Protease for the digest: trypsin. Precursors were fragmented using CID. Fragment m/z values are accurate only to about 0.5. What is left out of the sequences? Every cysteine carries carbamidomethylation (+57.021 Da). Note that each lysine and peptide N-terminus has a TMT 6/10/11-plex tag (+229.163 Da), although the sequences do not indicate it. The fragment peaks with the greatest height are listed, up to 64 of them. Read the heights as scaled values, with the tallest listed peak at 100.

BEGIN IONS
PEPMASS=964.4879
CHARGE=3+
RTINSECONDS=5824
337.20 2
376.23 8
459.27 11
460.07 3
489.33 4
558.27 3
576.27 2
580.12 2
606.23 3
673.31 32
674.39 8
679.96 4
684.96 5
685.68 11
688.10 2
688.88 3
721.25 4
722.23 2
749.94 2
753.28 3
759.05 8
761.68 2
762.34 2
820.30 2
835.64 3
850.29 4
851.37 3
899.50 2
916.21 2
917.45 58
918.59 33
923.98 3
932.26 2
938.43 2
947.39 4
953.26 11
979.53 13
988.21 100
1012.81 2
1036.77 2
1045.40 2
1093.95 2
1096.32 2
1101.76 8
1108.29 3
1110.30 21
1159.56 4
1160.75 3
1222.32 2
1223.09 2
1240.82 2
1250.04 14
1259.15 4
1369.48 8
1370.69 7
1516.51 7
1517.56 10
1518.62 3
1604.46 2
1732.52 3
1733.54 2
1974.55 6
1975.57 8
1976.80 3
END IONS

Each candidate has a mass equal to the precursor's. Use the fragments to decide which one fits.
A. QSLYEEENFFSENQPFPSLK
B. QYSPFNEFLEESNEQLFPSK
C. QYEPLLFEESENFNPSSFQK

The answer is QSLYEEENFFSENQPFPSLK, option A.

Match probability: 0.99
Interpreted peaks: 337.20 is y4(2+), 376.23 is y1, 459.27 is y6(2+), 489.33 is y2, 576.27 is y3, 673.31 is y4, 674.39 is y4 13C, 685.68 is b9(2+), 721.25 is b4, 722.23 is b4 13C, 759.05 is b10(2+), 761.68 is y11(2+), 820.30 is y5, 835.64 is y12(2+), 850.29 is b5, 851.37 is b5 13C, 899.50 is y6-H2O, 917.45 is y6, 918.59 is y6 13C, 923.98 is b13(2+), 988.21 is b14(2+), 1045.40 is y7, 1108.29 is b7, 1110.30 is b16(2+), 1159.56 is y8, 1160.75 is y8 13C, 1222.32 is b8, 1250.04 is b19-H2O(2+) or b19-NH3(2+), 1369.48 is b9, 1516.51 is b10, 1732.52 is b12, 1733.54 is b12 13C